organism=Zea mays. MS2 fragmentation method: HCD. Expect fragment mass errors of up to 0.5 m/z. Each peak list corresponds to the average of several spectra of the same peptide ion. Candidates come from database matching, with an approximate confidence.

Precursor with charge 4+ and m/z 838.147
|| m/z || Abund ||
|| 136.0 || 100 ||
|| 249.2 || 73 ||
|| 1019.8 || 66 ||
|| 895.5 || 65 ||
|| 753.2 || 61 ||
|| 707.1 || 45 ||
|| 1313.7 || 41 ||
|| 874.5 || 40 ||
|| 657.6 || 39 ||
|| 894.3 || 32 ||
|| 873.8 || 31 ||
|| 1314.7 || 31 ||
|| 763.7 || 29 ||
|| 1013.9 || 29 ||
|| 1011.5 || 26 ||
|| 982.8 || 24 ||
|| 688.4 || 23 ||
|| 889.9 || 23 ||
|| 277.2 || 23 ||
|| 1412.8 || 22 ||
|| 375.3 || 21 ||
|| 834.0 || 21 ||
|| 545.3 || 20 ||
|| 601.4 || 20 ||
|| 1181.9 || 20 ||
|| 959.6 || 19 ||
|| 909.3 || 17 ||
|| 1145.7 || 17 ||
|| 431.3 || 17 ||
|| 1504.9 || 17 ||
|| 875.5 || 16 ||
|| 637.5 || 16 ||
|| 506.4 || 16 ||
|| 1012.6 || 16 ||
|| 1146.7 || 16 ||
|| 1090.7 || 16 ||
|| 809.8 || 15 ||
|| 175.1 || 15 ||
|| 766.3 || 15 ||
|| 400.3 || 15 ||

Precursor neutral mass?
Mass (neutral) 3348.559 Da, computed as (m/z − 1.00728) × 4.

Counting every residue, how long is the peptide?
Residues: 28.

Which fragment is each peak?
  136.0 immonium Y
  175.1 y1
  249.2 a2
  277.2 b2
  431.3 y4
  506.4 y8++
  657.6 y11++
  688.4 y6
  707.1 y12++
  763.7 y13++
  874.5 y7
  875.5 y7 isotope
  894.3 y15++
  895.5 y23+++
  982.8 y25+++
  1011.5 y8
  1012.6 y8 isotope
  1181.9 y20++
  1313.7 y11
  1314.7 y11 isotope
  1412.8 y12

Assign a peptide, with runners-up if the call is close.
YLQFDPSHAEDFINFLVSTNHWQEAANR (99%)